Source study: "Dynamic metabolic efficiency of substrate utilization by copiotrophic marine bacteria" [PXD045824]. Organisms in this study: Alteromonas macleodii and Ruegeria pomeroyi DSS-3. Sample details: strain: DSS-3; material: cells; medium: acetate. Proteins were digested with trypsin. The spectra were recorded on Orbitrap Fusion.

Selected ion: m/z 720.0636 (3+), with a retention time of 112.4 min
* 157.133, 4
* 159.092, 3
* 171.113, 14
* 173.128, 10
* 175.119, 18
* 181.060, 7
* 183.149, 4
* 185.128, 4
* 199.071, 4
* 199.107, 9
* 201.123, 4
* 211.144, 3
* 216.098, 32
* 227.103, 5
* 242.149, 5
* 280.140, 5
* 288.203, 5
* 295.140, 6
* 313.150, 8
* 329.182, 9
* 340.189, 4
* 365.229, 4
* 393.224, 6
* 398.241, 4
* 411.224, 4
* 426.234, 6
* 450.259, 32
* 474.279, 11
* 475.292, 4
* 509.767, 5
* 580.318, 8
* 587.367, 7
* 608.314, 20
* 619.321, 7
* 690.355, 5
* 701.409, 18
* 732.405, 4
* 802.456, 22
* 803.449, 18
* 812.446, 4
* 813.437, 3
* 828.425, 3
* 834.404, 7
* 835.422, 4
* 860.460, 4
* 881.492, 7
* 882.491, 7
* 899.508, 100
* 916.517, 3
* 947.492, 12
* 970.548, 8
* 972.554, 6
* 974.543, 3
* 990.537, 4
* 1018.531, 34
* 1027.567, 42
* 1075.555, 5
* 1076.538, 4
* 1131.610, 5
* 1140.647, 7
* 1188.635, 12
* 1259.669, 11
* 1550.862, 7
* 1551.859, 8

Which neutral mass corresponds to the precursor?
The calculation (m/z − 1.00728) × 3 returns 2157.169 Da.

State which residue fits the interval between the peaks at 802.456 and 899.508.
The spacing comes out at 97.052. That corresponds to proline (P), residue mass 97.053.

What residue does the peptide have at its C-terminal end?
Arginine (R)

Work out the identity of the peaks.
[(157.133, "internal LA-28"), (159.092, "Imm-W"), (171.113, "internal LG"), (175.119, "y1"), (185.128, "internal LA"), (199.071, "b2-17"), (199.107, "internal PT"), (216.098, "b2"), (227.103, "internal PE"), (242.149, "internal QL"), (280.140, "internal AAH"), (288.203, "y2"), (295.140, "internal PTN-18"), (313.150, "internal PTN"), (329.182, "b3"), (340.189, "internal PEL"), (393.224, "internal LAAH"), (411.224, "internal PELA"), (426.234, "internal PTNI"), (450.259, "y7^2"), (474.279, "y3"), (509.767, "b10^2"), (580.318, "a6"), (587.367, "y4"), (608.314, "b6"), (701.409, "y5"), (802.456, "y6"), (834.404, "b8"), (881.492, "y7-18"), (882.491, "y7-17"), (899.508, "y7"), (947.492, "b9"), (970.548, "y8"), (990.537, "a10"), (1018.531, "b10"), (1027.567, "y9"), (1131.610, "b11"), (1140.647, "y10"), (1188.635, "b12"), (1259.669, "b13"), (1550.862, "y14"), (1551.859, "y14 M+1")]

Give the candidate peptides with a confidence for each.
SQLAAHPELALGAPTNIWLR
Match probability: 0.99
Other contenders: none found

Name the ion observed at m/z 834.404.
The peak at m/z 834.404 is assigned to b8, which represents the first 8 residues (SQLAAHPE), charge 1+.

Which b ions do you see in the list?
b2, b3, b6, b8, b9, b10, b11, b12 and b13.